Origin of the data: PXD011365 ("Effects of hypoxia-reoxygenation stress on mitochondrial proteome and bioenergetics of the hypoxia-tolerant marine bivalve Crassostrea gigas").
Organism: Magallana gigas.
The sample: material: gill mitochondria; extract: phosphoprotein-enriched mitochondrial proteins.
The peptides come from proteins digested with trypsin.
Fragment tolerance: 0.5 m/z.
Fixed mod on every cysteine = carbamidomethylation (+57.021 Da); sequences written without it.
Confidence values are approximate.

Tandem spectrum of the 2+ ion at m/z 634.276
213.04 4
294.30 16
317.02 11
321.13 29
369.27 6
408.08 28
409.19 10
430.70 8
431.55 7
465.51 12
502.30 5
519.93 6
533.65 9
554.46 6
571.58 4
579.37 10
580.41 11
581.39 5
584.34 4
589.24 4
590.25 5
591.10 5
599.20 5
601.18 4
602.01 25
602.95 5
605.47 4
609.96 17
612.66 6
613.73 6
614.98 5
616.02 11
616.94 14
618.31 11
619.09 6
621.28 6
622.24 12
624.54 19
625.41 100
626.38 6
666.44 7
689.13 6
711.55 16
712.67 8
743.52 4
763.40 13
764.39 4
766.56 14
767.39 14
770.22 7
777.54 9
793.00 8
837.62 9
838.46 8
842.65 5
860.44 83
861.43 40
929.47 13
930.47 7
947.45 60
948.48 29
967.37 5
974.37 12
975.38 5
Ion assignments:
294.30	y2 +FK
409.19	y3 +D
579.37	y5 +GL
666.44	y6 +S
763.40	y7 +P
860.44	y8 +P
430.70	y8++
947.45	y9 +S
321.13	b2 +CC
408.08	b3 +S
689.13	b6 +PPS
974.37	b9 +GLD
929.47	y9-H2O
584.34	b5-H2O
625.41	precursor-H2O++
764.39	y7 isotope
861.43	y8 isotope
948.48	y9 isotope
975.38	b9 isotope
Candidate: CCSPPSGLDFK
Confidence in the match: high
Mods: only the fixed ones | Formula: C53H82N14O18S2 | Matched intensity: 56% | Bond coverage: 7 of 10 | Measured neutral mass: 1266.537 Da | Residues whose order the peaks leave open: G7-L8, F10-K11